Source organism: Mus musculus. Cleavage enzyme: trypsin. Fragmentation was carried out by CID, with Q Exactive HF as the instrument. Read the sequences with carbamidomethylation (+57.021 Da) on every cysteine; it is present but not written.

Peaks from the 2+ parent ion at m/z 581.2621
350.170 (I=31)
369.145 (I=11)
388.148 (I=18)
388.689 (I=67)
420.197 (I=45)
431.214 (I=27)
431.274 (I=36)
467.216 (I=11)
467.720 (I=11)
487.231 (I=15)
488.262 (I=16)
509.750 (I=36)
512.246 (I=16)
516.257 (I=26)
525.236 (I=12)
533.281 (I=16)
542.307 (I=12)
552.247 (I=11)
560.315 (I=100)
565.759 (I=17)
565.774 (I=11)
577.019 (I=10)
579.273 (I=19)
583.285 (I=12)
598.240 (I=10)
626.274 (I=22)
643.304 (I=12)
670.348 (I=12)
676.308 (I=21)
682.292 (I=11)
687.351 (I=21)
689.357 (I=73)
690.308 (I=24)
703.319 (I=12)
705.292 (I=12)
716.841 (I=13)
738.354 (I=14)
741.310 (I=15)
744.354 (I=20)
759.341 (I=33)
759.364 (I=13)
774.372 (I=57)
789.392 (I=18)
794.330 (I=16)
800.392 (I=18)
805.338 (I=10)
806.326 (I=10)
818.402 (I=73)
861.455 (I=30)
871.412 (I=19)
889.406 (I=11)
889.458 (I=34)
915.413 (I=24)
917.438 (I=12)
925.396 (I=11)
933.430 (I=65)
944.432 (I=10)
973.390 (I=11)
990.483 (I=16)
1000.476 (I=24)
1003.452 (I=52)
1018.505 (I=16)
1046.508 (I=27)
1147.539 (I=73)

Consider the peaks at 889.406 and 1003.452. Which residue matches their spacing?
gap=114.046; residue=asparagine (N); residue mass=114.043

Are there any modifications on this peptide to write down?
No modification to report.

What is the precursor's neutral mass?
Multiplying (m/z − 1.00728) by 2 gives a neutral mass of 1160.510 Da.

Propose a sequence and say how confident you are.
{"SANDSTVHSPF": "confident, 99%"}

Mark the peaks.
350.170 → y3
388.148 → b4
487.231 → y4
687.351 → y6
774.372 → y7
794.330 → b8-H2O
871.412 → y8-H2O
889.406 → y8
1003.452 → y9

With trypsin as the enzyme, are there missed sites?
Count: 0.

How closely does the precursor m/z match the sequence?
Expected m/z 581.2622; deviation -0.1 ppm.

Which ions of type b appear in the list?
b4.

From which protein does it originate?
Ubiquitin-associated protein 2-like (Ubap2l, Q80X50), residues 428 to 438; it is shared, with other genes numbering 1.